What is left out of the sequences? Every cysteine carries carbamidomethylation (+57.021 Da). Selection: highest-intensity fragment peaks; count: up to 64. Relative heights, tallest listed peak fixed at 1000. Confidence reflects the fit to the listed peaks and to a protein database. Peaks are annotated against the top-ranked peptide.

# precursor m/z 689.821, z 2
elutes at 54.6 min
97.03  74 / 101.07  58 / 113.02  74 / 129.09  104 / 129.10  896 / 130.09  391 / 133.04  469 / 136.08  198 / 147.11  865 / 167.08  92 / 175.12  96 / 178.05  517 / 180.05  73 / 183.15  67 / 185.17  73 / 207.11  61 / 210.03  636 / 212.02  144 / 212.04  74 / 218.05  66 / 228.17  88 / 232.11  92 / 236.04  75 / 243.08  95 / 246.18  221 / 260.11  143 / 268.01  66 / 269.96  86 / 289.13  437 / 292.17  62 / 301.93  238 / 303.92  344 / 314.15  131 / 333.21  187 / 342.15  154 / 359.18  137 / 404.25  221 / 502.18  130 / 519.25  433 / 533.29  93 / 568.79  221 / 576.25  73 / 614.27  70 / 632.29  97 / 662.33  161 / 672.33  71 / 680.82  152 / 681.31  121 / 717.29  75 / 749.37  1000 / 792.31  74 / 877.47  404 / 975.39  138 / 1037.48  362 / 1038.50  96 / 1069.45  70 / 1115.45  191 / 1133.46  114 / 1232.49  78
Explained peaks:
y7+: 749.37
y1-H2O+: 129.10
y1+: 147.11
imm(C(cam)): 133.04
int(CK): 289.13
y9++: 519.25
y8+: 877.47
y1-NH3+: 130.09
y9+: 1037.48
y2+: 246.18
y10++: 568.79
y4+: 404.25
b10-H2O+: 1115.45
y3+: 333.21
y6+: 662.33
b3+: 342.15
parent-H2O++: 680.82
int(VC): 260.11
b8+: 975.39
a3+: 314.15
b4+: 502.18
parent-NH3++: 681.31
b10+: 1133.46
b2+: 243.08
y5+: 533.29
int(VC-CO): 232.11
y2-H2O+: 228.17
imm(Q): 101.07
First choice: (pyro)-QMVCKSEEASVK
Probability correct: 99%
Calculated mass: 1377.6268 Da
Matched intensity: 66%
Precursor neutral mass: 1377.627 Da

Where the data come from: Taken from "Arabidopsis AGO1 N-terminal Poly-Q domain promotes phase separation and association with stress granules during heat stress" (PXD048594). The sample was taken from Arabidopsis thaliana. Experimental condition: material: seedlings, GFP immunoprecipitate. Cleavage enzyme: trypsin. MS instrument: Q Exactive Plus.